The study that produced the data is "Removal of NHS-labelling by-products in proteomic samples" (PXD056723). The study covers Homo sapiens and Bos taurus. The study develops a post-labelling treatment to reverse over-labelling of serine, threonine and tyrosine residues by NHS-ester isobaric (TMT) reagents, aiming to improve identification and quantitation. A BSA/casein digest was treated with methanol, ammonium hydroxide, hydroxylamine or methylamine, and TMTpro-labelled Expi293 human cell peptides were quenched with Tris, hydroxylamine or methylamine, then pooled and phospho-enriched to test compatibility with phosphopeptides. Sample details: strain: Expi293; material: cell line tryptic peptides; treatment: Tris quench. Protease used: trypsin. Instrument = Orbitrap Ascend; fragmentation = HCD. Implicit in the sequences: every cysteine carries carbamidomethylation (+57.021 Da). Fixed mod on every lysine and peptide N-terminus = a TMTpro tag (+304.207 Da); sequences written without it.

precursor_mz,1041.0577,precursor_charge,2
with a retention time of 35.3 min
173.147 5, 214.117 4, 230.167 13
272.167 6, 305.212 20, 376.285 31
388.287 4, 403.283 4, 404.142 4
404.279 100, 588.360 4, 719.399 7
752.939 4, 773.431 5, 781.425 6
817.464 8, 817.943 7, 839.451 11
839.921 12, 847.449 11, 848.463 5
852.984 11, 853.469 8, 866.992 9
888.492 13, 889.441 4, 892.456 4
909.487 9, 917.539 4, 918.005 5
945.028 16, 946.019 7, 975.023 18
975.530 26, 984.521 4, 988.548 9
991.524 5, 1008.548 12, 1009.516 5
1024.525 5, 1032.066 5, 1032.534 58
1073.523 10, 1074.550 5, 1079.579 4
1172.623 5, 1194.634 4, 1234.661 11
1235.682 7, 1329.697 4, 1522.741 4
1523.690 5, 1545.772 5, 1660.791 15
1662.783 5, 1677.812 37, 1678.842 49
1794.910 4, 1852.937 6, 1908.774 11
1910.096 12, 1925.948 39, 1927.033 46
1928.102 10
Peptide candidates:
1. VPSGQNADVQKTDN	0.90
Modifications: only the fixed ones
Calculated monoisotopic mass: 2080.1046 Da
Precursor mass error: -1.8 ppm
Bonds covered: 9 of 13
From protein: N-alpha-acetyltransferase 50 (NAA50, Q9GZZ1)
Location: 156-169
Measured neutral mass: 2080.101 Da
Annotated peaks:
b1	404.279
prec-NH3++	1032.534
y13	1677.812
a1	376.285
b13++ M+1	975.530
whole tag	305.212
b13++	975.023
y13-NH3	1660.791
y6	1008.548
b8	1073.523
y5	909.487
b11++	866.992
y4	781.425
y6-NH3	991.524
b5	773.431
b9	1172.623
prec-H2O++	1032.066
y5-NH3	892.456
y8	1194.634
b3	588.360